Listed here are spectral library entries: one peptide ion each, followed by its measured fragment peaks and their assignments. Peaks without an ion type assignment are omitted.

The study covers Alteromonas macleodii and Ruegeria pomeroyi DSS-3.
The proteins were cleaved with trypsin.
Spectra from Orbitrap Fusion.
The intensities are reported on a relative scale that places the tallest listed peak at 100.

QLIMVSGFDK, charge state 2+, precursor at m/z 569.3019
214.155 (I=71) a2
217.136 (I=16) internal IM-28
224.139 (I=61) b2-18
225.122 (I=12) b2-17
242.149 (I=31) b2
244.128 (I=12) y2-18
245.132 (I=15) internal IM
262.139 (I=47) y2
292.129 (I=10) internal SGF
337.222 (I=23) b3-18
338.206 (I=47) b3-17
355.233 (I=16) b3
407.155 (I=22) internal SGFD
409.207 (I=17) y3
466.229 (I=37) y4
468.263 (I=15) b4-18
553.261 (I=100) y5
560.296 (I=33) p-18^2+
652.328 (I=69) y6
783.369 (I=81) y7
896.453 (I=66) y8
How sure: 0.99